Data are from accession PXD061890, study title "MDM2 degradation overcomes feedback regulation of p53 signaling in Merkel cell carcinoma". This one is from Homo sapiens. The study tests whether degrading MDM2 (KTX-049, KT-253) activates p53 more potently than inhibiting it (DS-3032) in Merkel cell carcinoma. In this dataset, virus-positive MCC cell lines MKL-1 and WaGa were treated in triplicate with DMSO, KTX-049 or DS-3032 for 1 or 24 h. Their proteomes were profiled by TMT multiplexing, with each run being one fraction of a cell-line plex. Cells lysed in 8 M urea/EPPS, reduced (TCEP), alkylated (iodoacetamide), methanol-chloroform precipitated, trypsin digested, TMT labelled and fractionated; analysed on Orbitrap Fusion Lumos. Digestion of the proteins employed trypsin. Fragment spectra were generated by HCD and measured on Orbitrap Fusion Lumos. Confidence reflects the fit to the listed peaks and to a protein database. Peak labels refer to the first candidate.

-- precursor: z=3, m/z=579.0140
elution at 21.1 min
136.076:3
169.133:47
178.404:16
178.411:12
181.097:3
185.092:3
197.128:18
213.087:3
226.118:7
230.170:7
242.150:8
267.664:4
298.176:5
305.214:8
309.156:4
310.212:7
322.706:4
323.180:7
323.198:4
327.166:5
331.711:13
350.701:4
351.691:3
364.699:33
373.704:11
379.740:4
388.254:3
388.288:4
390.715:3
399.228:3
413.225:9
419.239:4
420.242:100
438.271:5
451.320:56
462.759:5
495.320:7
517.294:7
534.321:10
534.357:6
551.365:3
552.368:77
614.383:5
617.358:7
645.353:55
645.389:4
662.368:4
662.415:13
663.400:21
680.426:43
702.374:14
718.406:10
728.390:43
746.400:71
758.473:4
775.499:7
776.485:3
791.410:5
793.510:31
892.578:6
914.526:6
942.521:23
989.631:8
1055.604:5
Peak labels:
mz,ion
451.32,y1 +K[TMTpro]
552.37,y2 +T
680.43,y3 +Q
793.51,y4 +L
892.58,y5 +V
989.63,y6 +P
495.32,y6++
420.24,b1 +[TMTpro]-D
517.29,b2 +P
645.35,b3 +Q
746.40,b4 +T
942.52,b6 +PV
1055.60,b7 +L
534.36,y2-H2O
662.42,y3-H2O
663.40,y3-NH3
331.71,y3-H2O++
775.50,y4-H2O
776.49,y4-NH3
388.25,y4-H2O++
728.39,b4-H2O
617.36,a3
718.41,a4
914.53,a6
169.13,internal-PV-CO
197.13,internal-PV
226.12,internal-PQ
242.15,internal-LQ
298.18,internal-TPV
309.16,internal-PQT-H2O
310.21,internal-PVL
327.17,internal-PQT
438.27,internal-PVLQ
305.21,cleaved tag
Proposed peptide: [TMTpro]-DPQTPVLQTK[TMTpro]
Estimated confidence: 99%
Not ruled out: n/a
Modifications: a TMTpro tag on the N-terminus and a TMTpro tag on K10; Elemental formula: C65[13C]14H133N15[15N]4O23; Explained intensity: 79%; Cleavages seen: 9 of 9; Source protein: Targeting protein for Xklp2 (TPX2, Q9ULW0); Species: Homo sapiens; Neutral mass: 1734.020 Da